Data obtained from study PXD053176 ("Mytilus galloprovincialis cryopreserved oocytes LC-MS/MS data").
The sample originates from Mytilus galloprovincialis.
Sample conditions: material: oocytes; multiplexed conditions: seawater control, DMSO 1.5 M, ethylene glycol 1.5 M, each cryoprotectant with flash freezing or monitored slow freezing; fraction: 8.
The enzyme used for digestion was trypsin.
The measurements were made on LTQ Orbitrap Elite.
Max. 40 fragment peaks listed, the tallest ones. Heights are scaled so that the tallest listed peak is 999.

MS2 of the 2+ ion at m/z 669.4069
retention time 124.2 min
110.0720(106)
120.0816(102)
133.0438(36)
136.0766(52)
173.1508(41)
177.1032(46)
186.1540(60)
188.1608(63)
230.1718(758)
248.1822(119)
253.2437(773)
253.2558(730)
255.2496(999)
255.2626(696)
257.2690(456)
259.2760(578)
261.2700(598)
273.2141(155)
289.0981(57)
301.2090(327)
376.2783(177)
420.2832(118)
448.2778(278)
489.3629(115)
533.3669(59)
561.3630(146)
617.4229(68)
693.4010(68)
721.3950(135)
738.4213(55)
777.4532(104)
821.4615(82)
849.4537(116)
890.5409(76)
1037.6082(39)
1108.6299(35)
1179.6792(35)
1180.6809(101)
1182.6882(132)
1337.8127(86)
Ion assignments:
120.0816,imm. F
133.0438,imm. C(cam)
230.1718,tag ion
273.2141,a1
301.2090,b1
376.2783,y1
420.2832,a2
448.2778,b2
489.3629,y2
533.3669,a3
561.3630,b3
617.4229,y3
693.4010,a4
721.3950,b4
777.4532,y4
821.4615,a5
849.4537,b5
890.5409,y5
1037.6082,y6
1337.8127,prec
Plausible peptides:
1) [TMT6plex]-AFLC[Carbamidomethyl]QLK[TMT6plex] - 99%
Modified residues: a TMT 6/10/11-plex tag on the N-terminus, carbamidomethylation on C4 and a TMT 6/10/11-plex tag on K7
Elemental formula: C56[13C]8H106N12[15N]2O14S
Precursor error: +3.7 ppm
Bond coverage: 6 of 6
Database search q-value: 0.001
Protein: Small ribosomal subunit protein mS29 (MGAL_10B026327, A0A8B6FYB5)
Measured neutral mass: 1336.799 Da
Residues whose order the peaks leave open: none